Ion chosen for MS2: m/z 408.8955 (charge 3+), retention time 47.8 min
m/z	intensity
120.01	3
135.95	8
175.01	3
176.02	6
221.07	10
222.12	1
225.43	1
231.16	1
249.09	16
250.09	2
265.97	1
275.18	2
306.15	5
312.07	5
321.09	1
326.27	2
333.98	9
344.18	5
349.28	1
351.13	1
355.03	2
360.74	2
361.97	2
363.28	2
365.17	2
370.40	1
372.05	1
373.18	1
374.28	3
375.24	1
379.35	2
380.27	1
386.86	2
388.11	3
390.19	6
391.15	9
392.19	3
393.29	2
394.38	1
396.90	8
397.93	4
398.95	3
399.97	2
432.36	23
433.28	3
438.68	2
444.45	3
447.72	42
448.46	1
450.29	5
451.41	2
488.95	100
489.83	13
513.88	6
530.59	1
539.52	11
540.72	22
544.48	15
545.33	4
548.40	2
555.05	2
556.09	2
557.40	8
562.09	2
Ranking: {"FTIADKVGFAR": "99%"}
PTMs: none | Elemental formula: C57H89N15O15 | Calculated monoisotopic mass: 1223.6663 Da | Intensity explained: 43% | Cleavages seen: 6 of 10 | Peptide ends: one end was not made by the enzyme
Assignments:
175.01 y1
221.07 a2
249.09 b2
344.18 b3-H2O
396.90 y7^2
432.36 y8^2
450.29 y4
451.41 y4 isotope
488.95 y9^2
539.52 y10^2

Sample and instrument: Peptides were generated by digestion with trypsin. Which instrument and fragmentation? LTQ Orbitrap Elite and CID. Fragment tolerance: 0.5 m/z.